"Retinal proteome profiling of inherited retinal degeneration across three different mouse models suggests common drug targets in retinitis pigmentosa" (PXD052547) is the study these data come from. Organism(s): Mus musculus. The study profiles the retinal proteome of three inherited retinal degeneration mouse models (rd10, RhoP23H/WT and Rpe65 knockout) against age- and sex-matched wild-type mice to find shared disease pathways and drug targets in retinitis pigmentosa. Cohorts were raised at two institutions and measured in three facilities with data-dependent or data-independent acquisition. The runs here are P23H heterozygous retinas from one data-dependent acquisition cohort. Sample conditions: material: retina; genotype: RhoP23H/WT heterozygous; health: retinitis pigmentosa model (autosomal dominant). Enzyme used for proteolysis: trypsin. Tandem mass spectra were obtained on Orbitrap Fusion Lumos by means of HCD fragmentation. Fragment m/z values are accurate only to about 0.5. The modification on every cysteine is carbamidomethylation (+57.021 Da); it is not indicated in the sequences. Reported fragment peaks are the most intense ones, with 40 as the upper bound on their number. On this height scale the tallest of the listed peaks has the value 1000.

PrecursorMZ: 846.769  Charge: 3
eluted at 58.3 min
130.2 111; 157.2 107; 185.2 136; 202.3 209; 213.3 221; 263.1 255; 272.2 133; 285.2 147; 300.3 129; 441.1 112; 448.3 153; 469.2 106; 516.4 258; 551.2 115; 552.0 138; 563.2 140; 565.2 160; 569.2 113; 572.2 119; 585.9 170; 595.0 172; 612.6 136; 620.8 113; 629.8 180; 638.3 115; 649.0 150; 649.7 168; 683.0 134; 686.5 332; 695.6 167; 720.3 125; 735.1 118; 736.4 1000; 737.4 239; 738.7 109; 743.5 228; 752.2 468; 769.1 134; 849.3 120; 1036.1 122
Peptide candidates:
* VLFRPSDATNSSNLDALSSNTSLK picked at isotope +1 (confidence 85%)
* other (confidence 15%)
Modifications: none
Elemental formula: C107H177N31O40
Cleavages seen: 9 of 23
Protein: ER membrane protein complex subunit 5 (Mmgt1, Q8K273)
Location: 99-122
Stretches of unproven order: V1-L2, F3-R4, P5-S11, D15-A16, S18-N20, T21-K24
Peak identities:
130.2 111 = y1-NH3+; 157.2 107 = n/a; 185.2 136 = a2+; 202.3 209 = n/a; 213.3 221 = b2+; 263.1 255 = n/a; 272.2 133 = n/a; 285.2 147 = n/a; 300.3 129 = n/a; 441.1 112 = n/a; 448.3 153 = y4+; 469.2 106 = n/a; 516.4 258 = b4+; 551.2 115 = n/a; 552.0 138 = n/a; 563.2 140 = n/a; 565.2 160 = n/a; 569.2 113 = n/a; 572.2 119 = n/a; 585.9 170 = n/a; 595.0 172 = b11++; 612.6 136 = n/a; 620.8 113 = n/a; 629.8 180 = n/a; 638.3 115 = b12++; 649.0 150 = n/a; 649.7 168 = n/a; 683.0 134 = n/a; 686.5 332 = b13-H2O++; 695.6 167 = b13++; 720.3 125 = n/a; 735.1 118 = n/a; 736.4 1000 = y7+; 737.4 239 = y7+ M+1; 738.7 109 = n/a; 743.5 228 = n/a; 752.2 468 = b14++; 769.1 134 = n/a; 849.3 120 = y8+; 1036.1 122 = n/a